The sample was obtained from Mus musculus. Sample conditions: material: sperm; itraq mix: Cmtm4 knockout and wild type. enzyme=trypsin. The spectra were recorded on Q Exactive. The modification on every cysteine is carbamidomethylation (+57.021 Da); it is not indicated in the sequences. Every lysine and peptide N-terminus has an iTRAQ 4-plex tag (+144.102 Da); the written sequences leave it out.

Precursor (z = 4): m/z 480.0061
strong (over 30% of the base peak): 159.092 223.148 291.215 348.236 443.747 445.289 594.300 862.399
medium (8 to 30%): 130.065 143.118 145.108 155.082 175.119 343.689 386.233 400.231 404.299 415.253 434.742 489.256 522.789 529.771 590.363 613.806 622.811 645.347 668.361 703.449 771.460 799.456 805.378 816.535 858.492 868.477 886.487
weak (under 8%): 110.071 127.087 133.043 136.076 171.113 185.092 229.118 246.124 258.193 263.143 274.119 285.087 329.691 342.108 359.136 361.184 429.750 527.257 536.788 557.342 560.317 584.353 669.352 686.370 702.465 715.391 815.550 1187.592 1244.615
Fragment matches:
y1+ +K: 291.215
y2+ +G: 348.236
y3+ +P: 445.289
y3++: 223.148
y4+ +D: 560.317
b2+ +NR: 415.253
b5+ +PSS: 686.370
b5++: 343.689
b6+ +I: 799.456
b6++: 400.231
b7+ +S: 886.487
b7++: 443.747
b8++ +W: 536.788
b9+ +D: 1187.592
b9++: 594.300
b10+ +G: 1244.615
b10++: 622.811
b5-H2O+: 668.361
b7-H2O+: 868.477
b7-H2O++: 434.742
b10-H2O++: 613.806
a6+: 771.460
a7+: 858.492
int PG-CO: 127.087
int GL-CO: 143.118
int PG: 155.082
int GL: 171.113
int PS: 185.092
int LD: 229.118
int SW-CO: 246.124
int SW: 274.119
int WDG: 359.136
immonium W: 159.092
intact tag: 145.108
Potential peptides: {"NRPSSISWDGLDPGK": "firm, 99%"}
Chemical formula: C78[13C]6H133N23[15N]2O26 | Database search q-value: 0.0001 | Protein match: Phosphatidylethanolamine-binding protein 1 (Pebp1, P70296) | Residues: 48-62 | Neutral mass: 1915.995 Da | Cleavage: one end was not made by the enzyme | Residues the ladder does not order: N1-R2, P3-S5